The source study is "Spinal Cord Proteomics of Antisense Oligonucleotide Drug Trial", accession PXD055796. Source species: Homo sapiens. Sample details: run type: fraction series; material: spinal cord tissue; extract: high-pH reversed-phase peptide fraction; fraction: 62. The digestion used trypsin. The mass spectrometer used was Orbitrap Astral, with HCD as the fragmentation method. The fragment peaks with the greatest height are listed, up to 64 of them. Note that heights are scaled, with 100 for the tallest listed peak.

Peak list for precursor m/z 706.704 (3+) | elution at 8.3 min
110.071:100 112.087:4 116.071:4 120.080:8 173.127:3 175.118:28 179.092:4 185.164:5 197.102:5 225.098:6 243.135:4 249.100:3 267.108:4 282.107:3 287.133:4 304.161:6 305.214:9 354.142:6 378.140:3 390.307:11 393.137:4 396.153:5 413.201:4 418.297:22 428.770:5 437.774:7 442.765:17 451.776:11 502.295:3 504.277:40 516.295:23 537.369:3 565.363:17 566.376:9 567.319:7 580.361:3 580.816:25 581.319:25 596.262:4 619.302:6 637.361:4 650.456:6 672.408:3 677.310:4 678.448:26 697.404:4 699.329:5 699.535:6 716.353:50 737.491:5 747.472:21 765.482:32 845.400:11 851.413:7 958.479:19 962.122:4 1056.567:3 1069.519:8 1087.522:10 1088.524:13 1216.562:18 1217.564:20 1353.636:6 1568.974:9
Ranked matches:
1. [TMTpro]-IFLSHEELEPDSIER, 99%
Elemental formula: C88[13C]7H149N21[15N]2O31
Calculated monoisotopic mass: 2117.0965 Da
Intensity explained: 87%
Bonds covered: 13 of 14
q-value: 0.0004
From protein: Multidrug resistance-associated protein 1 (ABCC1, P33527)
Residues: 618-632
Precursor neutral mass: 2117.090 Da
Assignments: 110.071: imm H, 112.087: imm R-NH3, 120.080: imm F, 175.118: y1, 197.102: SH-CO internal, 225.098: SH internal, 243.135: EL internal, 249.100: HE-H2O internal, 267.108: HE internal, 287.133: y2-NH3, 304.161: y2, 305.214: intact tag, 354.142: SHE internal, 378.140: HEE-H2O internal, 390.307: a1, 396.153: HEE internal, 413.201: PDSI internal, 418.297: b1, 442.765: b5-H2O²⁺, 451.776: b5²⁺, 504.277: y4, 516.295: b6²⁺, 537.369: a2, 565.363: b2, 580.816: b7²⁺, 581.319: b7²⁺ M+1, 619.302: y5, 637.361: b8²⁺, 650.456: a3, 677.310: y11²⁺, 678.448: b3, 699.329: y6-NH3, 716.353: y6, 737.491: a4, 747.472: b4-H2O, 765.482: b4, 845.400: y7, 958.479: y8, 1069.519: y9-H2O, 1087.522: y9, 1088.524: y9 M+1, 1216.562: y10, 1217.564: y10 M+1, 1353.636: y11